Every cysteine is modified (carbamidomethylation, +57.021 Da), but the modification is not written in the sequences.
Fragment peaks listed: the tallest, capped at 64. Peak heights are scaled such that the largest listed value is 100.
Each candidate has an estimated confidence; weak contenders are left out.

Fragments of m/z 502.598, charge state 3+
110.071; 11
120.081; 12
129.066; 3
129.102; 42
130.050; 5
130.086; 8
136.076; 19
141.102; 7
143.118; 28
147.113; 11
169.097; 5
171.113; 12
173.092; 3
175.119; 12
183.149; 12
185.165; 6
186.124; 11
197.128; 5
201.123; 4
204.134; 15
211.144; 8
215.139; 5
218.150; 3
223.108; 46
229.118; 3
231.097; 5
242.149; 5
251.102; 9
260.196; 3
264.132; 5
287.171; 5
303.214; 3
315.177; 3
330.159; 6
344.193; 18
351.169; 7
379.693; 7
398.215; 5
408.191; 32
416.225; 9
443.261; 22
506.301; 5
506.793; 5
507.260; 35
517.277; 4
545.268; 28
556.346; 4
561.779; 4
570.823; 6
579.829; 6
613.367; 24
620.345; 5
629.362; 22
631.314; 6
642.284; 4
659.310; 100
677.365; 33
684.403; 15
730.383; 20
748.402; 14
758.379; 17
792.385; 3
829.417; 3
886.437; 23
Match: RASTENVAGIVGM[Oxidation]GK [very strong]
Elemental formula: C61H108N20O22S
Cleavages seen: 12 of 14
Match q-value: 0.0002
Species: Acetivibrio thermocellus
Ion assignments:
129.066,internal AG
129.102,y(1)-H2O
130.086,y(1)-NH3
143.118,internal VA-CO
147.113,y(1)
171.113,internal VA
186.124,y(2)-H2O
204.134,y(2)
231.097,internal TE
242.149,internal AGI
264.132,b(5)-H2O^2
287.171,y(3)-CH4SO
315.177,b(3)
330.159,b(6)^2
344.193,y(4)-CH4SO
351.169,y(3)
379.693,b(7)^2
398.215,b(4)-H2O
408.191,y(4)
416.225,b(4)
443.261,y(5)-CH4SO
507.260,y(5)
545.268,b(5)
556.346,y(6)-CH4SO
613.367,y(7)-CH4SO
620.345,y(6)
631.314,y(13)-NH3^2
642.284,b(6)-NH3
659.310,b(6)
677.365,y(7)
684.403,y(8)-CH4SO
730.383,a(7)
748.402,y(8)
758.379,b(7)
829.417,b(8)
886.437,b(9)

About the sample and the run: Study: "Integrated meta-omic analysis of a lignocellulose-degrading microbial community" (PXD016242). Recorded for this sample: organism: SEM1b microbial consortium (Ruminiclostridium thermocellum, Coprothermobacter proteolyticus, Methanothermobacter thermautotrophicus and others); material: cells from culture; medium: spruce cellulose medium; time: 23 h. Protein cleavage by trypsin. Instrument = Q Exactive; fragmentation = HCD.